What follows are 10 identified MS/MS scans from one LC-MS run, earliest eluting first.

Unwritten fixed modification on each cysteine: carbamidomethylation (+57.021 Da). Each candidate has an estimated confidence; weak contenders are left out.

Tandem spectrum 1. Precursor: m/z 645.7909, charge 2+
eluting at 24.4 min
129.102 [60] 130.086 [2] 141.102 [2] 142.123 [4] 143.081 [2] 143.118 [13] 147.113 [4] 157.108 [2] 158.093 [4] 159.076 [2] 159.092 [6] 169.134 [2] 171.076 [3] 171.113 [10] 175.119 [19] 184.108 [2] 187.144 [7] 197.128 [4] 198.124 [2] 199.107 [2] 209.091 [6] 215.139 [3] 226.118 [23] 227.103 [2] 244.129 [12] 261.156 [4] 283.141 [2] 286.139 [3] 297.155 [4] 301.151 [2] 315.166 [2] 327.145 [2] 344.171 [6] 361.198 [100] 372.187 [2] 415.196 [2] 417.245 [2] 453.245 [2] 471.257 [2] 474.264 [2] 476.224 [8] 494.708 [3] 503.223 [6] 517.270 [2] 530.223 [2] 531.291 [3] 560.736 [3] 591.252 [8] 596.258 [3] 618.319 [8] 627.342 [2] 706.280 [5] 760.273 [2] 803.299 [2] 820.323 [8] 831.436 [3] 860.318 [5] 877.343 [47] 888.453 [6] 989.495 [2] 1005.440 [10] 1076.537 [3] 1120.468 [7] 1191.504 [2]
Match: VADKGNDDDWR, 0.99
Modified residues: none; Precursor error: +2.8 ppm; Matched intensity: 63%; Neutral mass: 1289.567 Da; Residues whose order the peaks leave open: none
Matched peaks: a2+ at 143.118, y1-H2O+ at 157.108, y1-NH3+ at 158.093, imm W at 159.092, b2+ at 171.113, y1+ at 175.119, DK internal at 244.129, b3+ at 286.139, DKG internal at 301.151, ADK internal at 315.166, y2-NH3+ at 344.171, y2+ at 361.198, ADKG internal at 372.187, DKGN internal at 415.196, b5-H2O+ at 453.245, b5+ at 471.257, y3+ at 476.224, y8-NH3++ at 494.708, y8++ at 503.223, y9++ at 560.736, y4+ at 591.252, y10++ at 596.258, y5+ at 706.280, y6-NH3+ at 803.299, y6+ at 820.323, y7-NH3+ at 860.318, y7+ at 877.343, y8+ at 1005.440, y9+ at 1120.468, y10+ at 1191.504

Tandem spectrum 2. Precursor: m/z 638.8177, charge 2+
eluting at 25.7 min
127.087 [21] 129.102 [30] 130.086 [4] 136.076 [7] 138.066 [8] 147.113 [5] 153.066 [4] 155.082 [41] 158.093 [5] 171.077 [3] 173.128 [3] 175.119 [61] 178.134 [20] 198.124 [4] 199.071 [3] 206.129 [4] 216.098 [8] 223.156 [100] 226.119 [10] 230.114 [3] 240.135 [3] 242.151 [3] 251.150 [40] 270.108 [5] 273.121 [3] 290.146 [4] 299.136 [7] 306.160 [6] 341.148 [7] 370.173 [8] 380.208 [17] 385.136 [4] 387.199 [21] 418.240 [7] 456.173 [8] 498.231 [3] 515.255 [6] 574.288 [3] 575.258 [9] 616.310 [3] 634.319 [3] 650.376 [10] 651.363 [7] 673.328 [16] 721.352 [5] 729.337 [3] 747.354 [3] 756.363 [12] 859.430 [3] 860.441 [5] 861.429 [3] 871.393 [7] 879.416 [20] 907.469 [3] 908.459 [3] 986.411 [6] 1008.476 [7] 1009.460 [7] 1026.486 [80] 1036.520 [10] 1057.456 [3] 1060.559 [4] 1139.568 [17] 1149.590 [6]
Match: HIFGTSSEKDR, 0.99
Modified residues: none; Precursor error: +0.1 ppm; Matched intensity: 50%; Neutral mass: 1275.621 Da; Residues whose order the peaks leave open: G4-T5, S7-E8
Matched peaks: y1-NH3+ at 158.093, y1+ at 175.119, a2+ at 223.156, b2+ at 251.150, y2-NH3+ at 273.121, y2+ at 290.146, b3-H2O+ at 380.208, y3+ at 418.240, y5-H2O+ at 616.310, y5+ at 634.319, y6+ at 721.352, y8+ at 879.416, y9-H2O+ at 1008.476, y9-NH3+ at 1009.460, y9+ at 1026.486, y10+ at 1139.568

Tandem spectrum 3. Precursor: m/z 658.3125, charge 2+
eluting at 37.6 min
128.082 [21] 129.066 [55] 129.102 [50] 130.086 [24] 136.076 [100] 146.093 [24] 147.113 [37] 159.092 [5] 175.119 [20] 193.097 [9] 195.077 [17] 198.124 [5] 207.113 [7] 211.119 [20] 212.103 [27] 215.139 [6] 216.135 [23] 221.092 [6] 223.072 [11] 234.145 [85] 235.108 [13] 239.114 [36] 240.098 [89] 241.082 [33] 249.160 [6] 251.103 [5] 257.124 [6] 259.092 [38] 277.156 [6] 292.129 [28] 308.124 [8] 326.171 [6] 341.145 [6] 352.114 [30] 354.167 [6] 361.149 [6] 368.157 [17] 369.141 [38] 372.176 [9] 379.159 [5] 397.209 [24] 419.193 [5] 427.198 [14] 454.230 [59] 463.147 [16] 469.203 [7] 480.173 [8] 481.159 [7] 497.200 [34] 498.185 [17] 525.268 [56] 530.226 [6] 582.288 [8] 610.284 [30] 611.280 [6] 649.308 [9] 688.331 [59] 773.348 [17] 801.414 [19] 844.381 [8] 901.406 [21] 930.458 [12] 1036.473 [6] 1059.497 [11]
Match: QQEEIYAGYSK, 0.99
Modified residues: none; Precursor error: +1.0 ppm; Matched intensity: 80%; Neutral mass: 1314.610 Da; Residues whose order the peaks leave open: none
Matched peaks: AG internal at 129.066, y1-H2O+ at 129.102, y1-NH3+ at 130.086, imm Y at 136.076, y1+ at 147.113, GY-CO internal at 193.097, YA-CO internal at 207.113, y2-H2O+ at 216.135, GY internal at 221.092, y2+ at 234.145, YA internal at 235.108, b2-H2O+ at 239.114, b2-NH3+ at 240.098, EE-H2O internal at 241.082, IY-CO internal at 249.160, YS internal at 251.103, b2+ at 257.124, EE internal at 259.092, IY internal at 277.156, YAG internal at 292.129, GYS internal at 308.124, EEI-H2O internal at 354.167, b3-H2O+ at 368.157, b3-NH3+ at 369.141, EEI internal at 372.176, AGYS internal at 379.159, y3+ at 397.209, y4+ at 454.230, b4-H2O+ at 497.200, b4-NH3+ at 498.185, y5+ at 525.268, b5-H2O+ at 610.284, parent-H2O++ at 649.308, y6+ at 688.331, b6-H2O+ at 773.348, y7+ at 801.414, b7-H2O+ at 844.381, b8-H2O+ at 901.406, y8+ at 930.458, y9+ at 1059.497

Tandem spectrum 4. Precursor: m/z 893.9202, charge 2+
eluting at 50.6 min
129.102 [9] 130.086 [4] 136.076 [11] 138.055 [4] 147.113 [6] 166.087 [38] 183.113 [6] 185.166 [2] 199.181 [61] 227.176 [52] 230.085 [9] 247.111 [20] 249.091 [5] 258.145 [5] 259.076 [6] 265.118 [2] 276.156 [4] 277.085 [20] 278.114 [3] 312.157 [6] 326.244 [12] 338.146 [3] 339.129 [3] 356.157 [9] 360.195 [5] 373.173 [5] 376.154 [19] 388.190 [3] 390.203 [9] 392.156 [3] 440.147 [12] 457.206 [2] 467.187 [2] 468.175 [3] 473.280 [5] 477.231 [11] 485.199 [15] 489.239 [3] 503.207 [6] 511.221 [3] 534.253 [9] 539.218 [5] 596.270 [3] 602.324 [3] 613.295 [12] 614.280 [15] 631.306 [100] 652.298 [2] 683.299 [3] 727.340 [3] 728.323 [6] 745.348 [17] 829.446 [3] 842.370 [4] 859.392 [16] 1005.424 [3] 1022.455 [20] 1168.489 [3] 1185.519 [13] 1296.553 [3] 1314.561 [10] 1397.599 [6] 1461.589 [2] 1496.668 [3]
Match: LIVM(+15.99)EYYNNPGSNEK, 0.99
Modified residues: oxidation on M4; Precursor error: +0.8 ppm; Matched intensity: 84%; Neutral mass: 1785.826 Da; Residues whose order the peaks leave open: none
Matched peaks: y1-H2O+ at 129.102, y1-NH3+ at 130.086, imm Y at 136.076, y1+ at 147.113, a2+ at 199.181, b2+ at 227.176, VM(+15.99) internal at 247.111, M(+15.99)E-CO internal at 249.091, y2-H2O+ at 258.145, M(+15.99)E-H2O internal at 259.076, y2+ at 276.156, M(+15.99)E internal at 277.085, YN internal at 278.114, b3+ at 326.244, NPGS internal at 356.157, IVM(+15.99) internal at 360.195, VM(+15.99)E internal at 376.154, y3+ at 390.203, YNN internal at 392.156, M(+15.99)EY internal at 440.147, b4+ at 473.280, y4+ at 477.231, PGSNE internal at 485.199, IVM(+15.99)E internal at 489.239, y5+ at 534.253, VM(+15.99)EY internal at 539.218, b5+ at 602.324, y6-H2O+ at 613.295, y6-NH3+ at 614.280, y6+ at 631.306, y7-H2O+ at 727.340, y7-NH3+ at 728.323, y7+ at 745.348, y8-NH3+ at 842.370, y8+ at 859.392, y9-NH3+ at 1005.424, y9+ at 1022.455, y10-NH3+ at 1168.489, y10+ at 1185.519, y11-H2O+ at 1296.553, y11+ at 1314.561, y12-CH4SO+ at 1397.599, y12+ at 1461.589, y13-CH4SO+ at 1496.668

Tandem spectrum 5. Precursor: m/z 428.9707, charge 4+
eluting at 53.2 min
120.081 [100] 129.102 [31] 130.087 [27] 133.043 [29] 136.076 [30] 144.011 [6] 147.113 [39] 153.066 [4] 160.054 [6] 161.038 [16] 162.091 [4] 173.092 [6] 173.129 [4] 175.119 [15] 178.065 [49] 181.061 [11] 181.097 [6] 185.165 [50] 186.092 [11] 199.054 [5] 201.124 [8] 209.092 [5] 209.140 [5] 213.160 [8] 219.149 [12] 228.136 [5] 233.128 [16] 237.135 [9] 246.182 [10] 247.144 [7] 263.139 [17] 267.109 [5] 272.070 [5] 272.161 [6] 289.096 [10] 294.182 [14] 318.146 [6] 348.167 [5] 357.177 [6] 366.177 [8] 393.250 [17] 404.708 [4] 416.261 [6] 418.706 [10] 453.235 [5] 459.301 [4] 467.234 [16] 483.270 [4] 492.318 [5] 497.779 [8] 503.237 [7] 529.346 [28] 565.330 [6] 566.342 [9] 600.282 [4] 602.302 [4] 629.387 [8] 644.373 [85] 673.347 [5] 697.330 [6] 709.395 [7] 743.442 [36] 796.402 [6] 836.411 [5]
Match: CQPYGLHEVHVFVK, 0.99
Modified residues: only the fixed ones; Precursor error: +1.9 ppm; Matched intensity: 38%; Neutral mass: 1711.854 Da; Residues whose order the peaks leave open: C1-Q2, P3-L6, H7-H10
Matched peaks: imm F at 120.081, y1-H2O+ at 129.102, y1-NH3+ at 130.087, a1+ at 133.043, imm Y at 136.076, y1+ at 147.113, y2+ at 246.182, b2-NH3+ at 272.070, b2+ at 289.096, PYG internal at 318.146, HEV-H2O internal at 348.167, HEV internal at 366.177, y3+ at 393.250, VHVF internal at 483.270, y4+ at 492.318, y8++ at 497.779, HEVH internal at 503.237, PYGLHE internal at 697.330

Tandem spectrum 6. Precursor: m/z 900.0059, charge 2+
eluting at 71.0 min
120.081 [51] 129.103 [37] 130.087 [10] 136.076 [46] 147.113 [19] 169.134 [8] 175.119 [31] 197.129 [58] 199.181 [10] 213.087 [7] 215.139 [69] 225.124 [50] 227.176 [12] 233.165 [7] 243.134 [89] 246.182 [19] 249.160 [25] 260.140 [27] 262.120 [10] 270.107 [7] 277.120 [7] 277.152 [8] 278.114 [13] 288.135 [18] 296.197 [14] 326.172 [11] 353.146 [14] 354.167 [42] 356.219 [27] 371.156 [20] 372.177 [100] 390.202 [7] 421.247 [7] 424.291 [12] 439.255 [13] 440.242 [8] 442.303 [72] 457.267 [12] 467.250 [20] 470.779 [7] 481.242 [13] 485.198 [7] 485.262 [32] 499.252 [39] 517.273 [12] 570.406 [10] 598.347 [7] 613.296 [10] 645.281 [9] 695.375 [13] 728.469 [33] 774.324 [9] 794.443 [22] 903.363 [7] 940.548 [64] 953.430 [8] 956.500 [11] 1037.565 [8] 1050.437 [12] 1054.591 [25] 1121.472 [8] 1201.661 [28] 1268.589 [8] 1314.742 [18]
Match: ELEILFNPDGTKPVVK, 0.99
Modified residues: none; Precursor error: +5.3 ppm; Matched intensity: 72%; Neutral mass: 1797.997 Da; Residues whose order the peaks leave open: E1-L2, P8-D9, G10-K12, P13-V14
Matched peaks: imm F at 120.081, y1-H2O+ at 129.103, y1-NH3+ at 130.087, y1+ at 147.113, PV-CO internal at 169.134, PV internal at 197.129, IL-CO internal at 199.181, PD internal at 213.087, a2+ at 215.139, b2-H2O+ at 225.124, IL internal at 227.176, b2+ at 243.134, y2+ at 246.182, FN internal at 262.120, PDG internal at 270.107, PVV internal at 296.197, b3-H2O+ at 354.167, LEI internal at 356.219, PDGT internal at 371.156, b3+ at 372.177, y4-H2O+ at 424.291, y4+ at 442.303, a4+ at 457.267, b4-H2O+ at 467.250, y9++ at 470.779, b4+ at 485.262, PDGTK internal at 499.252, b5+ at 598.347, y7+ at 728.469, y9+ at 940.548, y10-NH3+ at 1037.565, y10+ at 1054.591, y11+ at 1201.661, y12+ at 1314.742

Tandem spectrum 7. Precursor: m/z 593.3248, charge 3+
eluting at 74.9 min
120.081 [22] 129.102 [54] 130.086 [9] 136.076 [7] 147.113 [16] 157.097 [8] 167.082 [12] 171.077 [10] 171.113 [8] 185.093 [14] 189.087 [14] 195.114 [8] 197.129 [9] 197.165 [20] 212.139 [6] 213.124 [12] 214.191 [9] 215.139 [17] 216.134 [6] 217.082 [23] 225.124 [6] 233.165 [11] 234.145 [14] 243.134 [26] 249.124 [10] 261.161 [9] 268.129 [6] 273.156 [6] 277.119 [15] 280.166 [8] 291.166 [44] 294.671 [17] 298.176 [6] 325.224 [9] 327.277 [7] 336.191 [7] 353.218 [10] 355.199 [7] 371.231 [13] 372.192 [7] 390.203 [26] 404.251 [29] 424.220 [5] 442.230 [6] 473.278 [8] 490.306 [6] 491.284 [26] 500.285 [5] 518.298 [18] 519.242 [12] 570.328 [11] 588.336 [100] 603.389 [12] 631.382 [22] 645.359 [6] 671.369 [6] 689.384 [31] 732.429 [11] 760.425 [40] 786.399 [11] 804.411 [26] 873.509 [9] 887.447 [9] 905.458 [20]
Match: KIEFLELTDTPSLGSK, 0.99
Modified residues: none; Precursor error: +0.9 ppm; Matched intensity: 89%; Neutral mass: 1776.953 Da; Residues whose order the peaks leave open: K1-E3
Matched peaks: imm F at 120.081, y1-H2O+ at 129.102, y1-NH3+ at 130.086, y1+ at 147.113, PS-CO internal at 157.097, PS-H2O internal at 167.082, LG internal at 171.113, PS internal at 185.093, TD-CO internal at 189.087, LT-H2O internal at 197.129, a2+ at 214.191, LT internal at 215.139, y2-H2O+ at 216.134, TD internal at 217.082, IE-H2O internal at 225.124, FL-CO internal at 233.165, y2+ at 234.145, IE internal at 243.134, EF-CO internal at 249.124, FL internal at 261.161, y3-H2O+ at 273.156, EF internal at 277.119, PSL-H2O internal at 280.166, y3+ at 291.166, y6++ at 294.671, PSL internal at 298.176, y7-H2O++ at 336.191, b3-H2O+ at 353.218, PSLG internal at 355.199, b3+ at 371.231, IEF-H2O internal at 372.192, IEF internal at 390.203, y4+ at 404.251, PSLGS internal at 442.230, a4+ at 490.306, y5+ at 491.284, b4-H2O+ at 500.285, b4+ at 518.298, EFLE internal at 519.242, y6-H2O+ at 570.328, y6+ at 588.336, a5+ at 603.389, b5+ at 631.382, y7-H2O+ at 671.369, y7+ at 689.384, a6+ at 732.429, b6+ at 760.425, y8-H2O+ at 786.399, y8+ at 804.411, b7+ at 873.509, y9-H2O+ at 887.447, y9+ at 905.458

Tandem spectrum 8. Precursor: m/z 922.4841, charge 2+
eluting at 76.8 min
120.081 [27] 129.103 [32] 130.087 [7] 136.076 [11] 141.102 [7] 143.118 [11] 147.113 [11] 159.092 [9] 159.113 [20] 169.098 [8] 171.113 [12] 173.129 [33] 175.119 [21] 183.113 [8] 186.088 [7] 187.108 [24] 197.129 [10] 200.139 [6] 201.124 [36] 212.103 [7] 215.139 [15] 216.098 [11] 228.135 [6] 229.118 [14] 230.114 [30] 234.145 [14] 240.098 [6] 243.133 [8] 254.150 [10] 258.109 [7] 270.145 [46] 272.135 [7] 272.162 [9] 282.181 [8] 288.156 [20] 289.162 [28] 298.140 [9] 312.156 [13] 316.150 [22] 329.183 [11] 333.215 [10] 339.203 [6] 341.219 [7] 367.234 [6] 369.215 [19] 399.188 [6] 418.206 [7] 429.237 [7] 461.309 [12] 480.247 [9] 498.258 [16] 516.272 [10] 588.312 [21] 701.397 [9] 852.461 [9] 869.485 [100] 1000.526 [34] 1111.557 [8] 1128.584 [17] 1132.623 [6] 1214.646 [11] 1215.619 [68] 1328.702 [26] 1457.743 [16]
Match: SLSVEISQMPALGLENR, 0.99
Modified residues: none; Precursor error: +1.5 ppm; Matched intensity: 72%; Neutral mass: 1842.954 Da; Residues whose order the peaks leave open: S1-L2, P10-A11, G13-L14
Matched peaks: PA-CO internal at 141.102, LG-CO internal at 143.118, SV-CO internal at 159.113, PA internal at 169.098, LG internal at 171.113, a2+ at 173.129, y1+ at 175.119, b2-H2O+ at 183.113, SV internal at 187.108, b2+ at 201.124, EI-CO internal at 215.139, SQ internal at 216.098, VE internal at 229.118, EI internal at 243.133, b3-H2O+ at 270.145, y2-NH3+ at 272.135, PAL internal at 282.181, b3+ at 288.156, y2+ at 289.162, SVE-H2O internal at 298.140, SVE internal at 316.150, ISQ internal at 329.183, PALG internal at 339.203, b4-H2O+ at 369.215, y3+ at 418.206, LSVE internal at 429.237, b5-H2O+ at 498.258, b5+ at 516.272, y5+ at 588.312, y6+ at 701.397, y8-NH3+ at 852.461, y8+ at 869.485, y9+ at 1000.526, y10-NH3+ at 1111.557, y10+ at 1128.584, y11+ at 1215.619, y12+ at 1328.702, y13+ at 1457.743

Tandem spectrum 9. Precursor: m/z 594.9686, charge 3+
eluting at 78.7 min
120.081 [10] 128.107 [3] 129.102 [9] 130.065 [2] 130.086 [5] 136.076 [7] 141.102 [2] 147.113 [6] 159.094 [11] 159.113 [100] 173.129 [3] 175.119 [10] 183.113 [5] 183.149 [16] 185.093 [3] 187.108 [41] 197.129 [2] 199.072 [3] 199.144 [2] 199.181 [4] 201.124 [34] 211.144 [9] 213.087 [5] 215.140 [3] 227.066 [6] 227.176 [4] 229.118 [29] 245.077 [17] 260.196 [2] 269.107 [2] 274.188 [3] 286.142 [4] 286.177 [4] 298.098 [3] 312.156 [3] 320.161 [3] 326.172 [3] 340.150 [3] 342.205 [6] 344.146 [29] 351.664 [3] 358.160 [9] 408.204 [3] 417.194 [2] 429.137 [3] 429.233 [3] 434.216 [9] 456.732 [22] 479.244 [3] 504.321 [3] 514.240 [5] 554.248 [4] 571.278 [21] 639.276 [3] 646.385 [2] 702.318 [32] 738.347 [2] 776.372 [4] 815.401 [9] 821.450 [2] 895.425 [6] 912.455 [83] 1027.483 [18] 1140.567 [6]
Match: SVVEDLLDPIMHCVR, 0.99
Modified residues: only the fixed ones; Precursor error: +2.0 ppm; Matched intensity: 86%; Neutral mass: 1781.884 Da; Residues whose order the peaks leave open: S1-V2, E4-L6
Matched peaks: a2+ at 159.113, y1+ at 175.119, PI-CO internal at 183.149, DP-CO internal at 185.093, b2+ at 187.108, VV internal at 199.144, LL-CO internal at 199.181, VE-CO internal at 201.124, PI internal at 211.144, DP internal at 213.087, ED-H2O internal at 227.066, LL internal at 227.176, VE internal at 229.118, ED internal at 245.077, MH internal at 269.107, y2+ at 274.188, y4++ at 286.142, b3+ at 286.177, HC internal at 298.098, LDP internal at 326.172, EDL-H2O internal at 340.150, DLL internal at 342.205, VED internal at 344.146, y5++ at 351.664, EDL internal at 358.160, y6++ at 408.204, y3-NH3+ at 417.194, MHC internal at 429.137, y3+ at 434.216, y7++ at 456.732, PIMH internal at 479.244, y8++ at 514.240, y4-NH3+ at 554.248, y4+ at 571.278, PIMHC internal at 639.276, y5+ at 702.318, PIMHCV internal at 738.347, y6+ at 815.401, y7-NH3+ at 895.425, y7+ at 912.455, y8+ at 1027.483, y9+ at 1140.567

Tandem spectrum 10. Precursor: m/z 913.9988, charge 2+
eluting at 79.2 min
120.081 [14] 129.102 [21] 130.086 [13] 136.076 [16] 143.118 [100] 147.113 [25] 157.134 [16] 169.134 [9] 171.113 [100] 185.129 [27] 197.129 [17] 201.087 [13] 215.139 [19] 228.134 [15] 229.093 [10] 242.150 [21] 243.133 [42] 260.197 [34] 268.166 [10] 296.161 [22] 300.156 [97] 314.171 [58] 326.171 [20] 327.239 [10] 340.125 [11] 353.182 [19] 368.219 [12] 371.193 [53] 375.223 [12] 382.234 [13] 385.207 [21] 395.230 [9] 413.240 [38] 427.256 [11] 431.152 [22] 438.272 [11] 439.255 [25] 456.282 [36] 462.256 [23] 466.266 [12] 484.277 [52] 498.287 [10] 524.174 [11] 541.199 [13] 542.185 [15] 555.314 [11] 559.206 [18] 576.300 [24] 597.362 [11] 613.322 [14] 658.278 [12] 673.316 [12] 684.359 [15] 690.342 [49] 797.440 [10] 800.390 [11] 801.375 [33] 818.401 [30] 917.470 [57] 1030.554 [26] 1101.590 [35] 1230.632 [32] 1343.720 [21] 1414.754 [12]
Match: GIELAIEAIVQNNSDIK, 0.99
Modified residues: none; Precursor error: +2.5 ppm; Matched intensity: 76%; Neutral mass: 1825.983 Da; Residues whose order the peaks leave open: G1-I2
Matched peaks: y1-H2O+ at 129.102, y1-NH3+ at 130.086, a2+ at 143.118, y1+ at 147.113, LA-CO internal at 157.134, b2+ at 171.113, LA internal at 185.129, EA internal at 201.087, IE-CO internal at 215.139, VQ internal at 228.134, NN internal at 229.093, IE internal at 243.133, y2+ at 260.197, ELA-H2O internal at 296.161, b3+ at 300.156, ELA internal at 314.171, y3+ at 375.223, AIEA internal at 385.207, b4-H2O+ at 395.230, b4+ at 413.240, IELA internal at 427.256, NNSD internal at 431.152, a5+ at 456.282, y4+ at 462.256, b5-H2O+ at 466.266, b5+ at 484.277, y5+ at 576.300, b6+ at 597.362, y6-NH3+ at 673.316, y6+ at 690.342, b8+ at 797.440, y7-H2O+ at 800.390, y7-NH3+ at 801.375, y7+ at 818.401, y8+ at 917.470, y9+ at 1030.554, y10+ at 1101.590, y11+ at 1230.632, y12+ at 1343.720, y13+ at 1414.754

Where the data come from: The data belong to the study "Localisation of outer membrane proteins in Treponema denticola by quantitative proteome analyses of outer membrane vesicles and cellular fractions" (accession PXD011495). Source species: Treponema denticola ATCC 35405. Label-free proteomics of Treponema denticola outer membrane vesicles and cellular fractions to localise outer membrane proteins and lipoproteins. Whole cell samples are compared with other fractions across replicates. The peptides come from proteins digested with trypsin. MS instrument: Q Exactive | fragmentation: HCD.